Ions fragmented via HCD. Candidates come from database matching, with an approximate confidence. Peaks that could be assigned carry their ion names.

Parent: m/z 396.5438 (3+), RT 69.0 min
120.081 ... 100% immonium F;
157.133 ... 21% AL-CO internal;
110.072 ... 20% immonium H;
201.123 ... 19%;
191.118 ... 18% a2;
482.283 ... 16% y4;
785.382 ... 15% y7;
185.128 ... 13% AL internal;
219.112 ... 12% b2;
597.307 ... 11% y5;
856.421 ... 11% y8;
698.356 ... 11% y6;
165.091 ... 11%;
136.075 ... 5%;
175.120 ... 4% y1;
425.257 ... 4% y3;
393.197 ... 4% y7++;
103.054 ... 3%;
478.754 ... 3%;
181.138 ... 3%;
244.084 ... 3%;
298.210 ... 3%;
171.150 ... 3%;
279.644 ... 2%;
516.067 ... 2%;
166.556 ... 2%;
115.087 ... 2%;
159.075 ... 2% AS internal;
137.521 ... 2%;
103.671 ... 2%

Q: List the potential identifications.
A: FALASTDGHLR, 0.99

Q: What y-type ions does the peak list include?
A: y1, y3, y4, y5, y6, y7 and y8.

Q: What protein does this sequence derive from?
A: WD repeat-containing protein 43 (WDR43, Q15061), residues 29 to 39.

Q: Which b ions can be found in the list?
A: b2.

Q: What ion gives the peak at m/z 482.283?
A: The signal at m/z 482.283 corresponds to y4, namely the last 4 residues (GHLR), charge 1+.